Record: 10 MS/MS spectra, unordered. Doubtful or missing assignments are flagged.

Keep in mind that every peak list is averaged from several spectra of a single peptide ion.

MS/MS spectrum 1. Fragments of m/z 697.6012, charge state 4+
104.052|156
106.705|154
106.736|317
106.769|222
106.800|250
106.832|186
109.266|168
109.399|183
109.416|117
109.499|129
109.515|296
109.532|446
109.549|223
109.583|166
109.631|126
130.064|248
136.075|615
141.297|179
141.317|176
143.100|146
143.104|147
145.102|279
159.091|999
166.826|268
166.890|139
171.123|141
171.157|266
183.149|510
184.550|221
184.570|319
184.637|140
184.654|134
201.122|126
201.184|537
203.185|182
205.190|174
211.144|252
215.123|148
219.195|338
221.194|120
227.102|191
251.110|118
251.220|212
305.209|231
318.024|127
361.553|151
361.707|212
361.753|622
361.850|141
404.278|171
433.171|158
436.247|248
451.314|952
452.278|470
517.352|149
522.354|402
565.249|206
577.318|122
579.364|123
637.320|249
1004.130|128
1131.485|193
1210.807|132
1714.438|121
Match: (itraq8)-MSNYDTDVFMPIFDDIQK(itraq8)
Chance of being right: 90%
Close rivals: none close
Assigned peaks: 104.052 (imm(M)); 136.075 (imm(Y)); 305.209 (tag ion); 436.247 (b1); 451.314 (y1); 579.364 (y2); 637.320 (b3); 1131.485 (b7)

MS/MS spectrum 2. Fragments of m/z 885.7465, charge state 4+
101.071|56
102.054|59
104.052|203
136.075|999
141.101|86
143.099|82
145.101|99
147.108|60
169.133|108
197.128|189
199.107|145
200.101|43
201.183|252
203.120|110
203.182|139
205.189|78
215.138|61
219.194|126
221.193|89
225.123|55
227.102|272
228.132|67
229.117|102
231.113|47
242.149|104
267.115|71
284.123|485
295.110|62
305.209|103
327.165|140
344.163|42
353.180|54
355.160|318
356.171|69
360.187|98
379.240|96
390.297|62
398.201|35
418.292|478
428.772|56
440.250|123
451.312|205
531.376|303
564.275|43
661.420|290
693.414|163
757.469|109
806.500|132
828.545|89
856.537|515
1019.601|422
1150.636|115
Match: (itraq8)-LLEPVYMVEIQAPEGALGGIYSVLNQK(itraq8)
Chance of being right: 90%
Close rivals: none close
Assigned peaks: 101.071 (imm(Q)); 102.054 (imm(E)); 104.052 (imm(M)); 136.075 (imm(Y)); 169.133 (int. PV-CO); 197.128 (int. PV); 199.107 (int. EP-CO); 200.101 (int. QA); 203.120 (int. MV-CO); 227.102 (int. EP); 228.132 (int. LN); 229.117 (int. VE); 231.113 (int. MV); 242.149 (int. IQ); 267.115 (int. YM-CO); 284.123 (int. PEG); 295.110 (int. YM); 305.209 (tag ion); 355.160 (int. APEG); 360.187 (int. PVY); 390.297 (a1); 418.292 (b1); 451.312 (y1); 531.376 (b2); 693.414 (y3); 757.469 (b4); 806.500 (y4); 828.545 (a5); 856.537 (b5); 1019.601 (b6); 1150.636 (b7)

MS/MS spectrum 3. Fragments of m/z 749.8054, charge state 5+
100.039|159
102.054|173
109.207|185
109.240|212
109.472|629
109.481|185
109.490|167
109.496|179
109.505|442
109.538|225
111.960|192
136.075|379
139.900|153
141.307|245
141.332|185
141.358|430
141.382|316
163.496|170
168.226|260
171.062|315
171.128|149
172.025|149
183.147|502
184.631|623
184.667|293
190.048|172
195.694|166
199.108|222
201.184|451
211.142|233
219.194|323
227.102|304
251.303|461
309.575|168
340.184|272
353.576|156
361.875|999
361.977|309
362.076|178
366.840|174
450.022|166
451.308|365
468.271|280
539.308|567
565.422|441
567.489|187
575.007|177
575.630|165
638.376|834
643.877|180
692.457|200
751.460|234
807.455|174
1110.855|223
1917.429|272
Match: (itraq8)-YAVIC(cam)QEN(deam)GLVPIVEPEILVDGSHDIQK(itraq8)
Chance of being right: 55%
Close rivals: (itraq8)-YAVIC(cam)Q(deam)ENGLVPIVEPEILVDGSHDIQK(itraq8) (prob. 5%); another sequence or form (prob. 40%)
Assigned peaks (best match): 102.054 (imm(E)); 136.075 (imm(Y)); 451.308 (y1); 468.271 (b1); 539.308 (b2); 638.376 (b3); 692.457 (y3); 751.460 (b4)

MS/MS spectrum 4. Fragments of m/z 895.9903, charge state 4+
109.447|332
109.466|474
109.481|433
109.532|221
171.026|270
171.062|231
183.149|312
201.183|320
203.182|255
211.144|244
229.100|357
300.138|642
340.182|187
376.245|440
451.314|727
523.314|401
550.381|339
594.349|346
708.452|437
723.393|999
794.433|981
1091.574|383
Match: (itraq8)-AFAEALDSVPMALAENSGLQPIETLSAVK(itraq8)
Chance of being right: 90%
Close rivals: none close
Assigned peaks: 183.149 (int. PI-CO); 211.144 (int. PI); 229.100 (int. PM); 300.138 (int. PMA); 340.182 (int. PIE); 376.245 (b1); 451.314 (y1); 523.314 (b2); 550.381 (y2); 594.349 (b3); 708.452 (y4); 723.393 (b4); 794.433 (b5); 1091.574 (b8-H2O)

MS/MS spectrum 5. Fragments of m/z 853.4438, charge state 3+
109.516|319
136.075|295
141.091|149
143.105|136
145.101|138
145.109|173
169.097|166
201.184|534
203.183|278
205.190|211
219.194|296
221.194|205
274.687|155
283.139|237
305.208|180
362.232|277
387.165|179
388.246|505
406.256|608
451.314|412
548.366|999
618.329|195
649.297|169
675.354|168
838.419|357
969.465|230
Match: (itraq8)-TPN(deam)GYMLQQFENPANPK(itraq8)
Chance of being right: 90%
Close rivals: none close
Assigned peaks: 136.075 (imm(Y)); 169.097 (int. PA); 274.687 (y2 2+); 283.139 (int. NPA); 305.208 (tag ion); 406.256 (b1); 451.314 (y1); 548.366 (y2); 618.329 (b3); 675.354 (b4); 838.419 (b5); 969.465 (b6)

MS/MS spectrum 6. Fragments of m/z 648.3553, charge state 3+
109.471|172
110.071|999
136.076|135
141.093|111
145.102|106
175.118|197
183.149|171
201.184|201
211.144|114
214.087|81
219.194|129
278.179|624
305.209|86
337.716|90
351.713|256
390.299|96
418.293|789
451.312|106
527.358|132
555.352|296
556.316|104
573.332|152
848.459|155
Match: (itraq8)-LHFFM(ox)VGFAPLTSR
Chance of being right: 90%
Close rivals: none close
Assigned peaks: 110.071 (imm(H)); 175.118 (y1); 183.149 (int. PL-CO); 211.144 (int. PL); 278.179 (b2 2+); 305.209 (tag ion); 351.713 (b3 2+); 390.299 (a1); 418.293 (b1); 527.358 (a2); 555.352 (b2); 573.332 (y5); 848.459 (y8)

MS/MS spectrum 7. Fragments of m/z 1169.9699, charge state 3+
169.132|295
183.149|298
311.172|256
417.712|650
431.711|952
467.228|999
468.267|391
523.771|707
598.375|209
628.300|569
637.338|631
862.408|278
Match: (itraq8)-YC(cam)PHALINMISNPVNSTVPIAAEIFK(itraq8)
Chance of being right: 90%
Close rivals: none close
Assigned peaks: 311.172 (int. NPV); 431.711 (b4 2+); 467.228 (b5 2+); 468.267 (b1); 523.771 (b6 2+); 598.375 (y2); 628.300 (b2); 637.338 (b8 2+); 862.408 (b4)

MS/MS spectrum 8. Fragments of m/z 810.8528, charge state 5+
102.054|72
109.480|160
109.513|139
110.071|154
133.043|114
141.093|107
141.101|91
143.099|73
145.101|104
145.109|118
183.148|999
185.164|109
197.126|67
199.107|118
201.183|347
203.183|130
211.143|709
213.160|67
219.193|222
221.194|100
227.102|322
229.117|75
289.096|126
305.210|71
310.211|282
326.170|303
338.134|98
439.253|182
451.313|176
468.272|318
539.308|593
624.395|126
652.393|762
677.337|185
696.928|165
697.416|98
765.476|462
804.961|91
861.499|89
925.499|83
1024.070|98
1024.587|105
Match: (itraq8)-YAIIC(cam)QENGLVPIVEPEVLTDGSHDIK(itraq8)K(itraq8)
Chance of being right: 90%
Close rivals: none close
Assigned peaks: 102.054 (imm(E)); 110.071 (imm(H)); 133.043 (imm(C(cam))); 305.210 (tag ion); 310.211 (int. LVP); 326.170 (int. VEP); 439.253 (int. PIVE); 451.313 (y1); 468.272 (b1); 539.308 (b2); 624.395 (a3); 652.393 (b3); 696.928 (y7 2+); 765.476 (b4); 804.961 (y9 2+); 861.499 (y10 2+); 925.499 (b5); 1024.070 (y13 2+); 1024.587 (y13 2+ M+1)

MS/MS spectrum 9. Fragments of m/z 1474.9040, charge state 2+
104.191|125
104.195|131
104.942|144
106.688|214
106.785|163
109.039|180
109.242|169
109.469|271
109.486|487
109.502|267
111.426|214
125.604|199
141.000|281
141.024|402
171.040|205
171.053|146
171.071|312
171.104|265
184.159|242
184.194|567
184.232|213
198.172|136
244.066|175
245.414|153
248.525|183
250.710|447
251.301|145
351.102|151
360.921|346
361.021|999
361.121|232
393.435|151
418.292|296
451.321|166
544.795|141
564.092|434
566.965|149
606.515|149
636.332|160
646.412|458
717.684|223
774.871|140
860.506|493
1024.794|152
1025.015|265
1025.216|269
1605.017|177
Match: (itraq8)-LIDVDVPVIGGHAGITILPLLSK(itraq8)
Chance of being right: 60%
Close rivals: another sequence or form (prob. 40%)
Assigned peaks: 418.292 (b1); 451.321 (y1); 646.412 (b3); 860.506 (b5)

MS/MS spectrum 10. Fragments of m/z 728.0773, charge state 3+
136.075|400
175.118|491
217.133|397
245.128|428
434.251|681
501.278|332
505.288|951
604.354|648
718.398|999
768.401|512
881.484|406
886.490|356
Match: (itraq8)-EAVNVSLGNLLSYPFVR
Chance of being right: 90%
Close rivals: none close
Assigned peaks: 136.075 (imm(Y)); 175.118 (y1); 217.133 (int. PF-CO); 245.128 (int. PF); 434.251 (b1); 501.278 (y4-NH3); 505.288 (b2); 604.354 (b3); 718.398 (b4); 768.401 (y6); 881.484 (y7); 886.490 (b6-H2O)

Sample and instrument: The sample analysed here came from Arabidopsis thaliana. Tandem mass spectra were obtained by HCD.